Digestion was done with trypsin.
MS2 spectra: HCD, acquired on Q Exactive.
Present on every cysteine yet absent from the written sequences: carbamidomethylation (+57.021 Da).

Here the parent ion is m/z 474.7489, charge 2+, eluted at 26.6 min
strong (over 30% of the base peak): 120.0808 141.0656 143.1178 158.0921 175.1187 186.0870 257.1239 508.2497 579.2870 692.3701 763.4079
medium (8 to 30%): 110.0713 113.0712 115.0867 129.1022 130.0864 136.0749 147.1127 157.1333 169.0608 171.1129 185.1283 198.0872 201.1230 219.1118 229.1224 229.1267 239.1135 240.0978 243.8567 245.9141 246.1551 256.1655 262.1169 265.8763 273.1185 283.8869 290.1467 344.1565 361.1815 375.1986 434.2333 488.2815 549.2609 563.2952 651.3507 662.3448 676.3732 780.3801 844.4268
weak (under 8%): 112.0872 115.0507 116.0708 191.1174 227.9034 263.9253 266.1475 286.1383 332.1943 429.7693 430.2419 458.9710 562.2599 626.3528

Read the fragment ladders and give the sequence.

The precursor, m/z 474.7489 with charge state 2+, has neutral mass 947.483 Da.

In the y series, reading runs from the C-terminus and begins at water plus a proton (19.018):
y1 175.1187: +156.1009 = R
y2 290.1467: +115.0280 = D
y3 361.1815: +71.0348 = A
y4 508.2497: +147.0682 = F
y5 579.2870: +71.0373 = A
y6 692.3701: +113.0831 = L/I
y7 763.4079: +71.0378 = A
Between the last y ion and the whole peptide (MH+): 185.08 = tentatively A + N, or G + Q, order unknown

The b-ion series, read from the N-terminus, with a start of 1.007 (one proton):
b2 186.0870: +185.0797 = tentatively A + N, or G + Q, order unknown
b3 257.1239: +71.0369 = A

These singly charged ions give only part of the sequence: [gap 185.0797]ALAFADR. Any L could be I.

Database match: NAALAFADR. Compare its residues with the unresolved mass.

185.0797 Da is NA, whose residues add up to 185.080.
Its calculated mass is 947.482 Da, and the precursor gives 947.483.

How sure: firm
Fragment ions:
- imm R-NH3, 112.0872
- imm F, 120.0808
- internal AL-CO, 157.1333
- a2, 158.0921
- b2-NH3, 169.0608
- y1, 175.1187
- internal AL, 185.1283
- b2, 186.0870
- internal AF-CO, 191.1174
- internal AF, 219.1118
- a3, 229.1267
- b3-H2O, 239.1135
- b3-NH3, 240.0978
- internal AAL, 256.1655
- b3, 257.1239
- y2-NH3, 273.1185
- y2, 290.1467
- internal LAF, 332.1943
- y3-NH3, 344.1565
- y3, 361.1815
- y4, 508.2497
- y5-NH3, 562.2599
- y5, 579.2870
- y6, 692.3701
- y7, 763.4079